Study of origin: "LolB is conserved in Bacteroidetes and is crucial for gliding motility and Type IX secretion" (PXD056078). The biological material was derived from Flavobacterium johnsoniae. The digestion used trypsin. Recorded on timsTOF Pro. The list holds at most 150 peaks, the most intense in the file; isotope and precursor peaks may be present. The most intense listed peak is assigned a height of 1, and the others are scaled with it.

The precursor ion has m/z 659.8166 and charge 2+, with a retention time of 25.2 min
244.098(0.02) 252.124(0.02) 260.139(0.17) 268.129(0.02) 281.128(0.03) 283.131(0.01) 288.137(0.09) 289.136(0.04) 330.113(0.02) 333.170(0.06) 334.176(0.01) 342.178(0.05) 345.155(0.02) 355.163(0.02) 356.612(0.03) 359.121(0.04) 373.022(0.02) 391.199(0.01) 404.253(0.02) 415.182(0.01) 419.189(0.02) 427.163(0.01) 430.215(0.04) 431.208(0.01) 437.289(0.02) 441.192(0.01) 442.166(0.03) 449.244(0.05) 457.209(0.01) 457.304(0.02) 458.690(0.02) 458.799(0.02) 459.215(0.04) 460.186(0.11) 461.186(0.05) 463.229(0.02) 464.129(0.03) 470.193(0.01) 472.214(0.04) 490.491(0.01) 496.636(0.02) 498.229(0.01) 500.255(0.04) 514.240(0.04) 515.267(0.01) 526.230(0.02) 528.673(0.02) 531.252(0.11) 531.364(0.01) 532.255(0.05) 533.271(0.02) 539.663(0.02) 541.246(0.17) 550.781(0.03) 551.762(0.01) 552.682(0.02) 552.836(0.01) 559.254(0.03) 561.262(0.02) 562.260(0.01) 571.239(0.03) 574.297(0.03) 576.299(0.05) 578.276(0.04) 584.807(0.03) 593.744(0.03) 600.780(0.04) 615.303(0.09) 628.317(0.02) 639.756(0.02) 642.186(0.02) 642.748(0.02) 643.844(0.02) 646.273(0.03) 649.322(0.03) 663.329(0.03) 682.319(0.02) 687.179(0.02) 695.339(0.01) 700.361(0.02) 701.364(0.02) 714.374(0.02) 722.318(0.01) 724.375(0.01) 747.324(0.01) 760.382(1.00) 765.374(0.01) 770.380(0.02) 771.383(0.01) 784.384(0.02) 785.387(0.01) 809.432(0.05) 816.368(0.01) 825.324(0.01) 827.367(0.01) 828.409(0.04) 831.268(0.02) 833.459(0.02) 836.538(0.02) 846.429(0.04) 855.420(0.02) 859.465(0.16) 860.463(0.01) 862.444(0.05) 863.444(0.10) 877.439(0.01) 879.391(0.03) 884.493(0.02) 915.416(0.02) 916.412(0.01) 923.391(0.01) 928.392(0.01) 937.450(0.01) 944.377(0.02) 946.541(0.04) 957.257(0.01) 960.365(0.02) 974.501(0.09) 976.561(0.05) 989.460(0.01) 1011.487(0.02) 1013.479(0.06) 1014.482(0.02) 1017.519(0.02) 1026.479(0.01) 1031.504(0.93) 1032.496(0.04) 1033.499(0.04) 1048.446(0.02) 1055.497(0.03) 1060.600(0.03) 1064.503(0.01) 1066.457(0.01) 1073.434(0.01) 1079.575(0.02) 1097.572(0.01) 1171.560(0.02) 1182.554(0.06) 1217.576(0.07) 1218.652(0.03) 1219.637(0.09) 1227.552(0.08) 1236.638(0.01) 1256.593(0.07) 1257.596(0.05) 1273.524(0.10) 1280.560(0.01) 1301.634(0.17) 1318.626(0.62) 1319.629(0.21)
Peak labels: 576.299 (y6), 663.329 (y7), 760.382 (y8), 859.465 (y9), 1031.504 (y11), 1217.576 (y12), 288.137 (b2), 345.155 (b3), 460.186 (b4), 559.254 (b5), 915.416 (b9), 1013.479 (y11-18), 600.780 (y12-17^2+), 442.166 (b4-18), 541.246 (b5-18), 260.139 (a2), 1318.626 (prec), 461.186 (b4 isotope), 860.463 (y9 isotope), 916.412 (b9 isotope), 1014.482 (y11-18 isotope), 1319.629 (prec isotope)
Peptide call: TWGDVPSTAAADK
Estimated probability: 99%
PTMs: none; Elemental formula: C57H87N15O21; Intensity explained: 52%; Backbone bonds with an ion: 8 of 12; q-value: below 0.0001; Species: Flavobacterium johnsoniae; Stretches of unproven order: T8-A9, A10-K13